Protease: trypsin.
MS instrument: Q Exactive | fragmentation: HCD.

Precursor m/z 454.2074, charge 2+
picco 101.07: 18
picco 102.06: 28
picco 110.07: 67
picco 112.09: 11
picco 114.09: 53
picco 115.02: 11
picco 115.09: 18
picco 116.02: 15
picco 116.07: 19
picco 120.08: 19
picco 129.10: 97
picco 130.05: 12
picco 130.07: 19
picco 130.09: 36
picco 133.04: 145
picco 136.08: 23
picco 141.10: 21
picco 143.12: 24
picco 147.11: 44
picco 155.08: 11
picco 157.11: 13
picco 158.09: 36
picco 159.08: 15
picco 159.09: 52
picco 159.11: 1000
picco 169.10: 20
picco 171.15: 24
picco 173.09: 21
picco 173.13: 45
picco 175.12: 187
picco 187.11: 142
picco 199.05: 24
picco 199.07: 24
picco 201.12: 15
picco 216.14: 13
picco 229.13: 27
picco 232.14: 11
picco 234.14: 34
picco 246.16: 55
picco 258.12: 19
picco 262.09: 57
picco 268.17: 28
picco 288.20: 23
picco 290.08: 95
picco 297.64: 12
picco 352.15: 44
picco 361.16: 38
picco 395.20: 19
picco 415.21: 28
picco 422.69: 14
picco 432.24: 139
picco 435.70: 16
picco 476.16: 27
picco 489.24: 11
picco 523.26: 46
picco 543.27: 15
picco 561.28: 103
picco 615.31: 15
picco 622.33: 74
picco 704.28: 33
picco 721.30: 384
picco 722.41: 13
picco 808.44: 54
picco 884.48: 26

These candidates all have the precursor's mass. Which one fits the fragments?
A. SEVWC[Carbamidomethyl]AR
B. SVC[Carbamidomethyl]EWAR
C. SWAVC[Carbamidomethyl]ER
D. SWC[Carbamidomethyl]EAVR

Chosen: B (SVC[Carbamidomethyl]EWAR).

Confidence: confident
What each peak is:
- 175.12: y1
- 246.16: y2
- 432.24: y3
- 561.28: y4
- 721.30: y5
- 361.16: y5^2+
- 187.11: b2
- 157.11: y1-H2O
- 158.09: y1-NH3
- 229.13: y2-NH3
- 415.21: y3-NH3
- 543.27: y4-H2O
- 704.28: y5-NH3
- 352.15: y5-H2O^2+
- 169.10: b2-H2O
- 159.11: a2
- 258.12: internal WA
- 262.09: internal C[Carbamidomethyl]E-CO
- 290.08: internal C[Carbamidomethyl]E
- 476.16: internal C[Carbamidomethyl]EW
- 102.06: imm E
- 112.09: imm R-NH3
- 133.04: imm C(cam)
- 159.09: imm W